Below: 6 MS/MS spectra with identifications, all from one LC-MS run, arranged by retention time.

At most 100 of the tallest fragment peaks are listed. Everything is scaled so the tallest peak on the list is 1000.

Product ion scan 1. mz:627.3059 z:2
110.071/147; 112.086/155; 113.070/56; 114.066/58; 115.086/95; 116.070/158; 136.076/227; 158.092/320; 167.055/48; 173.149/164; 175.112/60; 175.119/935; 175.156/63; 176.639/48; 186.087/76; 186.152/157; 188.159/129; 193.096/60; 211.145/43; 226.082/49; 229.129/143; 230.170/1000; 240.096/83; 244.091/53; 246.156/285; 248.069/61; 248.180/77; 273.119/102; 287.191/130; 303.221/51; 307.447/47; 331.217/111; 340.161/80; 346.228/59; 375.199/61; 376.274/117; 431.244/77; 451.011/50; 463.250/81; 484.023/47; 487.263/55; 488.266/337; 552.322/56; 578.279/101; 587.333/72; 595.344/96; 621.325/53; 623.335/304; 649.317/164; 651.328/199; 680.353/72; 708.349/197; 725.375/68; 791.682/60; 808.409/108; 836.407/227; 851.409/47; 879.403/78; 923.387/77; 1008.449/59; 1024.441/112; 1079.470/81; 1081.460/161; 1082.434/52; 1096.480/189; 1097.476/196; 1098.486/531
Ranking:
1. (tmt)-TC(cam)SATEEAR: 98%
Error: +4.1 ppm; Organism: Homo sapiens; Stretches of unproven order: C2-S3, T5-E6
Fragment annotation:
* 112.086 = R-NH3 immonium
* 158.092 = y1-NH3
* 175.119 = y1
* 229.129 = y2-NH3
* 230.170 = tag ion
* 246.156 = y2
* 303.221 = a1
* 331.217 = b1
* 375.199 = y3
* 463.250 = a2
* 578.279 = b3
* 621.325 = a4
* 649.317 = b4
* 851.409 = a6
* 879.403 = b6
* 923.387 = y8
* 1008.449 = b7

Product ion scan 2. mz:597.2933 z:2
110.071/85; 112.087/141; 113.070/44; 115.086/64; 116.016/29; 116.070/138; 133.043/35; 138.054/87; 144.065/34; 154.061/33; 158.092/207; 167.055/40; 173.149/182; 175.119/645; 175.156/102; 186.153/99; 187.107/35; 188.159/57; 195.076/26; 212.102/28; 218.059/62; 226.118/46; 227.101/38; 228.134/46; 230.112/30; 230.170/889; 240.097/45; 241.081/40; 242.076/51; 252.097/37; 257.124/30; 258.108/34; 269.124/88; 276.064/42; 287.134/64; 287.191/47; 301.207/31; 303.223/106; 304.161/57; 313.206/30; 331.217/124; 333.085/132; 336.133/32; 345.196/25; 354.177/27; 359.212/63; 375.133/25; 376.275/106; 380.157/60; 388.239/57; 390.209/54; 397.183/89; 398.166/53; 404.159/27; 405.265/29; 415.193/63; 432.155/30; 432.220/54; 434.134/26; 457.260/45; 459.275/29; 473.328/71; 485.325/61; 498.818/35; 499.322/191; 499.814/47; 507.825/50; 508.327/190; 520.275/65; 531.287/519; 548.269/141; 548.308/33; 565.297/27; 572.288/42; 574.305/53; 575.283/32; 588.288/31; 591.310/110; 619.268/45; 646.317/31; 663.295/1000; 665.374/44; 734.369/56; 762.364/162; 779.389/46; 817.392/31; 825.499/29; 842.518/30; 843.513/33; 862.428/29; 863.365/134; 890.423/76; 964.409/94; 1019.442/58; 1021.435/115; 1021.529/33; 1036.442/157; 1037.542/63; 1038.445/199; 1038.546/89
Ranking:
1. (tmt)-TGC(cam)DVQER: 99%
Error: +0.9 ppm; Organism: Homo sapiens; Stretches of unproven order: none
Fragment annotation:
* 112.087 = R-NH3 immonium
* 133.043 = C(cam) immonium
* 158.092 = y1-NH3
* 175.119 = y1
* 230.170 = tag ion
* 287.134 = y2-NH3
* 303.223 = a1
* 304.161 = y2
* 331.217 = b1
* 333.085 = internal GC(cam)D
* 375.133 = internal C(cam)DV
* 388.239 = b2
* 415.193 = y3-NH3
* 432.155 = internal GC(cam)DV
* 432.220 = y3
* 520.275 = a3
* 531.287 = y4
* 548.269 = b3
* 588.288 = prec-H2O(2+)
* 646.317 = y5
* 663.295 = b4
* 734.369 = a5
* 762.364 = b5
* 862.428 = a6
* 863.365 = y7
* 890.423 = b6

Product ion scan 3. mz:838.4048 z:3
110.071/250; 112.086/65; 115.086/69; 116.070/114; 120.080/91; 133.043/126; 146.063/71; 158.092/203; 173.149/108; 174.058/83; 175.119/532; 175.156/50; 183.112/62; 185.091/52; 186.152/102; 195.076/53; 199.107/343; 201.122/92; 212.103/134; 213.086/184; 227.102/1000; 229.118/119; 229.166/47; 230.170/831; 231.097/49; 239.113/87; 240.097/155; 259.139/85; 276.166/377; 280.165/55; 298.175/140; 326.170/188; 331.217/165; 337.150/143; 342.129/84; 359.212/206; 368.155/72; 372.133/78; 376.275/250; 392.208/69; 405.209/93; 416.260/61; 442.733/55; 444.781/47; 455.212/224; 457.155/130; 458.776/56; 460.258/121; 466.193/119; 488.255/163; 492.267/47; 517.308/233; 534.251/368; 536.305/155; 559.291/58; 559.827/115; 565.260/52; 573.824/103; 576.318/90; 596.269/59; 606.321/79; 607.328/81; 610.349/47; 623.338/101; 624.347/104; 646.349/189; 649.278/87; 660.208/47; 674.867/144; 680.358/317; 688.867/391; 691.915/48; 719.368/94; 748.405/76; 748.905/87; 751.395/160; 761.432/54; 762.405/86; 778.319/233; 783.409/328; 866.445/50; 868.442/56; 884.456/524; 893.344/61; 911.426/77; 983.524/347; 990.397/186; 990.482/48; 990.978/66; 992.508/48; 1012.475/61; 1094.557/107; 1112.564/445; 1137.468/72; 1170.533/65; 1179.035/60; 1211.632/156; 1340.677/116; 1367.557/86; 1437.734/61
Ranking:
1. (tmt)-EEAK(tmt)TETEFPDEDEETR: 99%
Error: +2.7 ppm; Organism: Homo sapiens; Stretches of unproven order: T5-E6
Fragment annotation:
* 112.086 = R-NH3 immonium
* 120.080 = F immonium
* 158.092 = y1-NH3
* 175.119 = y1
* 230.170 = tag ion
* 259.139 = y2-NH3
* 276.166 = y2
* 331.217 = a1
* 342.129 = internal PDE
* 359.212 = b1
* 405.209 = y3
* 457.155 = internal PDED
* 458.776 = b4(2+)
* 460.258 = a2
* 488.255 = b2
* 534.251 = y4
* 559.291 = b3
* 573.824 = b6(2+)
* 624.347 = b7(2+)
* 649.278 = y5
* 680.358 = b8-NH3(2+)
* 688.867 = b8(2+)
* 762.405 = b9(2+)
* 778.319 = y6
* 868.442 = b11(2+)
* 893.344 = y7
* 990.397 = y8
* 990.482 = b13(2+)
* 990.978 = b13(2+) 13C
* 1137.468 = y9
* 1367.557 = y11

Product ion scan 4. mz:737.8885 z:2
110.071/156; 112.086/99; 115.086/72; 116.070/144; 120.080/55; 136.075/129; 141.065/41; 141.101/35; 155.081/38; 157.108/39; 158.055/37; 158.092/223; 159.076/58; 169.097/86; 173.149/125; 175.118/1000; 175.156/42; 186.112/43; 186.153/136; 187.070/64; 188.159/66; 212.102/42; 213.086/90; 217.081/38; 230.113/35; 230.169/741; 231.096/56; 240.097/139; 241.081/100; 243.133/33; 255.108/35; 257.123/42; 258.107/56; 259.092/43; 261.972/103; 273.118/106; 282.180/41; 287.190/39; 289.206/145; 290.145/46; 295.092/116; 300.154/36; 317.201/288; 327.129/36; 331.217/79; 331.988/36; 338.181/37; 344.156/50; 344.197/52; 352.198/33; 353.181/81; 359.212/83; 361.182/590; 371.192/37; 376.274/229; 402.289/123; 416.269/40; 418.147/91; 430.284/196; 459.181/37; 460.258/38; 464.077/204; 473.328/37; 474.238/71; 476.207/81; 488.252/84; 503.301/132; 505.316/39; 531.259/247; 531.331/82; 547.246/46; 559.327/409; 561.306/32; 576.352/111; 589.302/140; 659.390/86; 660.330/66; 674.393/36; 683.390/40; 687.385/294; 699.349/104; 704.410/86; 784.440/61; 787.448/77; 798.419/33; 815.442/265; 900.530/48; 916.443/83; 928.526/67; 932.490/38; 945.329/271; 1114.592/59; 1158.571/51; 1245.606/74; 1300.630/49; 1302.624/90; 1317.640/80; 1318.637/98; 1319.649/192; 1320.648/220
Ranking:
1. (tmt)-SLEQQLADADR: 99%
Error: -0.1 ppm; Organism: Homo sapiens; Stretches of unproven order: none
Fragment annotation:
* 112.086 = R-NH3 immonium
* 157.108 = y1-H2O
* 158.092 = y1-NH3
* 175.118 = y1
* 230.169 = tag ion
* 258.107 = internal ADA
* 273.118 = y2-NH3
* 289.206 = a1
* 290.145 = y2
* 300.154 = internal LAD
* 317.201 = b1
* 344.156 = y3-NH3
* 353.181 = internal LEQ-H2O
* 361.182 = y3
* 371.192 = internal LEQ
* 402.289 = a2
* 430.284 = b2
* 459.181 = y4-NH3
* 476.207 = y4
* 531.331 = a3
* 547.246 = y5
* 559.327 = b3
* 659.390 = a4
* 660.330 = y6
* 687.385 = b4
* 787.448 = a5
* 798.419 = b5-NH3
* 815.442 = b5
* 900.530 = a6
* 916.443 = y8
* 928.526 = b6
* 1114.592 = b8
* 1158.571 = y10

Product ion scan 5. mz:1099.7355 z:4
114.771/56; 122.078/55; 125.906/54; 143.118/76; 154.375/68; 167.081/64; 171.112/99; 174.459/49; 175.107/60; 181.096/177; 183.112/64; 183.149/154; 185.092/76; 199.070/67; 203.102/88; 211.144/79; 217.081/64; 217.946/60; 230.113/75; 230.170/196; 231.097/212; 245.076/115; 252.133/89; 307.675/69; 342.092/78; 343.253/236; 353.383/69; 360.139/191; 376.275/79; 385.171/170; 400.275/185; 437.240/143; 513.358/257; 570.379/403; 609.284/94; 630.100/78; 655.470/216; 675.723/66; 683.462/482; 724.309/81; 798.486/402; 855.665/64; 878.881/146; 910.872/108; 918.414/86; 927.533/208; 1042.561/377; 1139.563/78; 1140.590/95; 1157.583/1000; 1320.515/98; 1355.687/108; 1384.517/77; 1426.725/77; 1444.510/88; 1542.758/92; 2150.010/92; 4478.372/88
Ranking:
1. (tmt)-LGLGIDEDDPTADDTSAAVTEEMPPLEGDDDTSRM(ox)EEVD: 90%
Error: +0.6 ppm; Organism: Homo sapiens; Stretches of unproven order: P10-T11, D13-M23, P24-E27, G28-D39
Fragment annotation:
* 143.118 = internal GL-CO
* 171.112 = internal GL
* 183.149 = internal PL-CO
* 199.070 = internal DT-H2O
* 203.102 = internal TE-CO
* 211.144 = internal PL
* 217.081 = internal DT
* 230.113 = internal SAA
* 230.170 = tag ion
* 231.097 = internal TE
* 245.076 = internal DE
* 343.253 = b1
* 360.139 = internal TEE
* 385.171 = internal DPTA
* 400.275 = b2
* 437.240 = internal PPLE
* 513.358 = b3
* 570.379 = b4
* 609.284 = internal PPLEGD
* 655.470 = a5
* 683.462 = b5
* 798.486 = b6
* 878.881 = y16-CH4SO(2+)
* 910.872 = y16(2+)
* 918.414 = y8-CH4SO
* 927.533 = b7
* 1042.561 = b8
* 1139.563 = b9-H2O
* 1157.583 = b9
* 1320.515 = y12-CH4SO
* 1355.687 = b11
* 1384.517 = y12
* 1426.725 = b12

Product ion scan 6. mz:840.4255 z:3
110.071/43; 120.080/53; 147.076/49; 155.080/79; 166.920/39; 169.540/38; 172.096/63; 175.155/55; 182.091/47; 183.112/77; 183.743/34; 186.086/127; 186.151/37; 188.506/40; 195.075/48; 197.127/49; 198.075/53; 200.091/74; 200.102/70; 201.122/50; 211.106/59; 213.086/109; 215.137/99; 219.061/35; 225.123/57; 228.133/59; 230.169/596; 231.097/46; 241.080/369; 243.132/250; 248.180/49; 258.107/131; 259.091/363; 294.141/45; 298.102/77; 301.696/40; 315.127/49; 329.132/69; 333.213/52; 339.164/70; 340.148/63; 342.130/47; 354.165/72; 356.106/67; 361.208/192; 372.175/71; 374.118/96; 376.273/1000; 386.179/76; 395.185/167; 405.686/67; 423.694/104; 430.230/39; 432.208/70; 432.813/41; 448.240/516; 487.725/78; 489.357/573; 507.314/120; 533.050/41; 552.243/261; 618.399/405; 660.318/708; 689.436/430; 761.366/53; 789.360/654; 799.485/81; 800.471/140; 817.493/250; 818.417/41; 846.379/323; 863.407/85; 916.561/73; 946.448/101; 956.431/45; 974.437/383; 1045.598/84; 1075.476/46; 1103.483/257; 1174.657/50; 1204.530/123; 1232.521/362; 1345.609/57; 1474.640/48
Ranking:
1. (tmt)-MSPDEGQEELEEVQAELK(tmt): 99%
Error: +1.3 ppm; Organism: Homo sapiens; Stretches of unproven order: P3-D4
Fragment annotation:
* 186.086 = internal GQ
* 200.102 = internal QA
* 213.086 = internal PD
* 215.137 = internal EL-CO
* 225.123 = internal EL-H2O
* 228.133 = internal VQ
* 230.169 = tag ion
* 231.097 = internal EE-CO
* 241.080 = internal EE-H2O
* 243.132 = internal EL
* 258.107 = internal QE
* 259.091 = internal EE
* 315.127 = internal EGQ
* 333.213 = a1
* 342.130 = internal PDE
* 354.165 = internal EEL-H2O
* 361.208 = b1
* 372.175 = internal EEL
* 376.273 = y1
* 430.230 = b2-H2O
* 448.240 = b2
* 489.357 = y2
* 618.399 = y3
* 660.318 = b4
* 689.436 = y4
* 761.366 = a5
* 789.360 = b5
* 799.485 = y5-H2O
* 800.471 = y5-NH3
* 817.493 = y5
* 846.379 = b6
* 916.561 = y6
* 946.448 = a7
* 956.431 = b7-H2O
* 974.437 = b7
* 1045.598 = y7
* 1103.483 = b8
* 1204.530 = a9
* 1232.521 = b9
* 1345.609 = b10
* 1474.640 = b11

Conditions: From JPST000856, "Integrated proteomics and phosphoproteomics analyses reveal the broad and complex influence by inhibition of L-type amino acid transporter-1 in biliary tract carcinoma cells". Biological source: Homo sapiens. Experimental condition: strain: HuCCT1; material: biliary tract cancer cells; extract: whole proteome. The protease here was trypsin. The mass spectrometer was Q Exactive.